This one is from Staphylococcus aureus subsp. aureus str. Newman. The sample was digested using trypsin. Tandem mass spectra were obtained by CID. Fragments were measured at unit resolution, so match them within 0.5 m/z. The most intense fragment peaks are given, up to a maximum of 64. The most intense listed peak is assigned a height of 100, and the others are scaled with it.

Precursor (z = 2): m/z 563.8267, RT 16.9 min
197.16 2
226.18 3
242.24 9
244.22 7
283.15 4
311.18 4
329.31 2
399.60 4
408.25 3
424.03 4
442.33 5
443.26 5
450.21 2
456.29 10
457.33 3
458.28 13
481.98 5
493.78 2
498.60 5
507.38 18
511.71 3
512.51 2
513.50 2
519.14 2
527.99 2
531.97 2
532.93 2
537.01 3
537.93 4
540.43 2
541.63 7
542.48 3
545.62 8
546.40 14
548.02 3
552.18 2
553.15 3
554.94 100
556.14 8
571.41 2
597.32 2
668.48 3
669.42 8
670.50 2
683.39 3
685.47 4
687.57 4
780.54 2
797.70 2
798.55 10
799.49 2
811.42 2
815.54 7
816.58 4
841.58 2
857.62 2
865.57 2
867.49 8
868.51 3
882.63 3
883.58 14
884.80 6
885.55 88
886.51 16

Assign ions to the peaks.
y2-18 at 226.18, b2 at 242.24, y2 at 244.22, b3-18 at 311.18, b3 at 329.31, y4 at 442.33, y8^2 at 443.26, b4 at 458.28, y9^2 at 507.38, prec-18^2 at 554.94, b5 at 571.41, b6-17 at 668.48, y6 at 669.42, y6 iso1 at 670.50, b6 at 685.47, y7 at 798.55, y7 iso1 at 799.49, b8-18 at 865.57, y8-18 at 867.49, b8 at 883.58, y8 at 885.55, y8 iso1 at 886.51

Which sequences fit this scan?
LKSELNPTPK (very strong)

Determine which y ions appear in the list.
y2, y4, y6, y7, y8 and y9.

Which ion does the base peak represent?
The identity of the m/z 554.94 peak is prec-18^2: the whole peptide after loss of water.

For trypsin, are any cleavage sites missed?
Yes, 1: after K2.